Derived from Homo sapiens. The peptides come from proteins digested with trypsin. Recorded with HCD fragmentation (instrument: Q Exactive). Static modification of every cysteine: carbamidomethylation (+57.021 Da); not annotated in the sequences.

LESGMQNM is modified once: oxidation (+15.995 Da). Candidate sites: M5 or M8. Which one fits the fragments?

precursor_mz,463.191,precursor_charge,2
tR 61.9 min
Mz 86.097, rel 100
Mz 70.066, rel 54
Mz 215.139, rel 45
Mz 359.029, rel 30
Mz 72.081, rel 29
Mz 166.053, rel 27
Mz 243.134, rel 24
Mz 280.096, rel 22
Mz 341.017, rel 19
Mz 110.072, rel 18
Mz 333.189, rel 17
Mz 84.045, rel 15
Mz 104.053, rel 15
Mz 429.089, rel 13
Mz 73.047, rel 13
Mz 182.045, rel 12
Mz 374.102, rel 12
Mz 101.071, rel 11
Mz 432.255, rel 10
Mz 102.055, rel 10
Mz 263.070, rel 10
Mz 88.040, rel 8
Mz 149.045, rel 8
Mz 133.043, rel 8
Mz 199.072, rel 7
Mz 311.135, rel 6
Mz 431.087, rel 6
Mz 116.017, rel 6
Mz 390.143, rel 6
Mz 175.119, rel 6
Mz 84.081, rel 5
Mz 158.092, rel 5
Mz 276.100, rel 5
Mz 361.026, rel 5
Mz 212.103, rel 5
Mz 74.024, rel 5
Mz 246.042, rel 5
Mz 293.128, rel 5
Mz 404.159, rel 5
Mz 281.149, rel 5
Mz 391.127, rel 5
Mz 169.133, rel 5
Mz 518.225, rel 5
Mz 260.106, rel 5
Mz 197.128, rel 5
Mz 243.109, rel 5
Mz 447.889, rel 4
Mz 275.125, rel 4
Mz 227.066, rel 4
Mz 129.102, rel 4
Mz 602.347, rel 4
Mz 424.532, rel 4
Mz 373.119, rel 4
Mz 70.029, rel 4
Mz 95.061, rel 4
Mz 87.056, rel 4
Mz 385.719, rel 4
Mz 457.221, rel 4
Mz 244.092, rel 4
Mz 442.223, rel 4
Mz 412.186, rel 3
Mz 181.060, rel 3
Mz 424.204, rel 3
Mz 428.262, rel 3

y1 at 166.053, y2 at 280.096 and b5 at 518.225 will fit M8 but will not fit M5. The location is M8: LESGMQNM[Oxidation].

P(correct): 98%
Peak assignments: imm L/I 86.10 | a2 215.14 | y1 166.05 | b2 243.13 | y2 280.10 | imm E-H2O 84.05 | imm M 104.05 | imm Q 101.07 | imm E 102.06 | y2-NH3 263.07 | y3-H2O 390.14 | int(SGM) 276.10 | int(SGMQ) 404.16 | y3-NH3 391.13 | b5 518.23 | imm N 87.06